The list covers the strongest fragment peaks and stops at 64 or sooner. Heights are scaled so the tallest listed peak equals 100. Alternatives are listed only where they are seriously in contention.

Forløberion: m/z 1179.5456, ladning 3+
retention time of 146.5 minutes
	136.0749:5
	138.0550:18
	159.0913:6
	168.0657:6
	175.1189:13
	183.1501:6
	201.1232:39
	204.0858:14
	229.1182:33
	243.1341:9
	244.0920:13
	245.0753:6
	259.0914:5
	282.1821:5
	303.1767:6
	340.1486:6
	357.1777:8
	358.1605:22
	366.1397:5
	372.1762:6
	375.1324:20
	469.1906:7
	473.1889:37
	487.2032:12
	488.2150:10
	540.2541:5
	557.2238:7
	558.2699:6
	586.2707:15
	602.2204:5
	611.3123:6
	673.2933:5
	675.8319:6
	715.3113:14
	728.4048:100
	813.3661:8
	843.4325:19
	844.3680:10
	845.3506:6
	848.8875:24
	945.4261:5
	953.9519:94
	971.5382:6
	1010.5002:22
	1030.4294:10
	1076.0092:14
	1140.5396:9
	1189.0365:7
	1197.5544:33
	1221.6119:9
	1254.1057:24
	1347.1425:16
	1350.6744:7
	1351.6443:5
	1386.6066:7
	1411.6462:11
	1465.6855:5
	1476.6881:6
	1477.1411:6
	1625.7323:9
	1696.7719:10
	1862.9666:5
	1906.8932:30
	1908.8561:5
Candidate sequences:
  DLEDLEEWINEMLPIAC(cam)DESYKDPTNIQR (99%)
Modified residues: carbamidomethylation on C17
Theoretical neutral mass: 3535.6123 Da
Precursor error: +0.8 ppm
Explained intensity: 87%
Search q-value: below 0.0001
Taxon: Mus musculus
Neutral mass: 3535.615 Da
Assigned peaks:
136.0749: imm. Y
159.0913: imm. W
175.1189: y1
201.1232: a2
229.1182: b2
243.1341: int. LE
244.0920: int. NE
245.0753: int. ED
259.0914: int. EE
282.1821: int. PIA
303.1767: y2
340.1486: b3-H2O
357.1777: int. INE
358.1605: b3
372.1762: int. LEE
375.1324: int. NEM
473.1889: b4
487.2032: int. EDLE
488.2150: int. INEM
586.2707: b5
611.3123: y10²⁺
675.8319: y11²⁺
715.3113: b6
728.4048: y6
813.3661: y13²⁺
843.4325: y7
844.3680: b7
848.8875: y14²⁺
945.4261: y16-NH3²⁺
953.9519: y16²⁺
971.5382: y8
1010.5002: y17²⁺
1030.4294: b8
1076.0092: y18²⁺
1140.5396: y19²⁺
1189.0365: y20-NH3²⁺
1197.5544: y20²⁺
1221.6119: y10
1254.1057: y21²⁺
1347.1425: y22²⁺
1350.6744: y11
1386.6066: b11
1411.6462: y23²⁺
1465.6855: y12
1625.7323: y13
1696.7719: y14
1906.8932: y16

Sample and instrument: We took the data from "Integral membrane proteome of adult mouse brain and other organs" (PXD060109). Source species: Mus musculus. Enzyme: trypsin.